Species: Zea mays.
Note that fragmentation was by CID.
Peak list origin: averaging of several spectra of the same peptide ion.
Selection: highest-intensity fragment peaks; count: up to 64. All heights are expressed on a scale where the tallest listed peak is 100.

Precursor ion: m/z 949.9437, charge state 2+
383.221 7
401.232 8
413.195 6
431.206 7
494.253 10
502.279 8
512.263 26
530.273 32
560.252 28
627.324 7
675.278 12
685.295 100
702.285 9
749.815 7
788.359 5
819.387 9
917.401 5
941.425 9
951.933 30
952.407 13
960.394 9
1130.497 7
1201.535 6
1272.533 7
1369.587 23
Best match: VSLTEPPEEEIDPC[Carbamidomethyl]QR (90%)
PTMs: carbamidomethylation on C14; Chemical formula: C79H127N21O31S; Intensity explained: 73%; Backbone bonds with an ion: 7 of 15; Residues whose order the peaks leave open: V1-T4, P7-E9, P13-R16
Assigned peaks: y4 = 560.252 | y5 = 675.278 | y6 = 788.359 | y7 = 917.401 | y10 = 1272.533 | y11 = 1369.587 | y11(2+) = 685.295 | y12(2+) = 749.815 | b4 = 401.232 | b5 = 530.273 | b6 = 627.324 | b4-18 = 383.221 | b5-18 = 512.263 | a5 = 502.279 | internal SLTE = 431.206